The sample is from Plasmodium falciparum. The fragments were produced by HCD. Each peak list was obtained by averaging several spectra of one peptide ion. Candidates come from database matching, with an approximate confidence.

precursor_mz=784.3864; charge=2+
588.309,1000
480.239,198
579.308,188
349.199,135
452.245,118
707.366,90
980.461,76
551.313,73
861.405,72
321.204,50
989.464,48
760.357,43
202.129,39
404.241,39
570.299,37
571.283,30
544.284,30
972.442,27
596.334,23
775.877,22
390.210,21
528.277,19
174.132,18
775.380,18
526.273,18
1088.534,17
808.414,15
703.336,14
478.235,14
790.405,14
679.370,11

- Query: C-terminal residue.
  R = arginine.

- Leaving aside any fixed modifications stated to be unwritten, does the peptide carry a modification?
  Yes, it has an iTRAQ 4-plex tag on the N-terminus.

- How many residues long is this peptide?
  A total of 14 residues.

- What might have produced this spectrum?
  (itraq4)-GFMVQTGDPTGTGR
Reliability: very high, 99%

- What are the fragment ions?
  b1	202.129
a2	321.204
b2	349.199
y4	390.210
a3	452.245
b3	480.239
a4	551.313
y6-H2O	570.299
y6-NH3	571.283
b4	579.308
y6	588.309
a5	679.370
y7	703.336
b5	707.366
y8	760.357
precursor-H2O++	775.380
precursor-NH3++	775.877
b6-H2O	790.405
b6	808.414
y9	861.405
y10-NH3	972.442
b8	980.461
y10	989.464
y11	1088.534

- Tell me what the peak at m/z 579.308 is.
  The m/z 579.308 peak is b4, meaning the first 4 residues (GFMV), charge 1+.

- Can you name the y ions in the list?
  y4, y6, y7, y8, y9, y10 and y11.

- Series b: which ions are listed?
  b1, b2, b3, b4, b5, b6 and b8.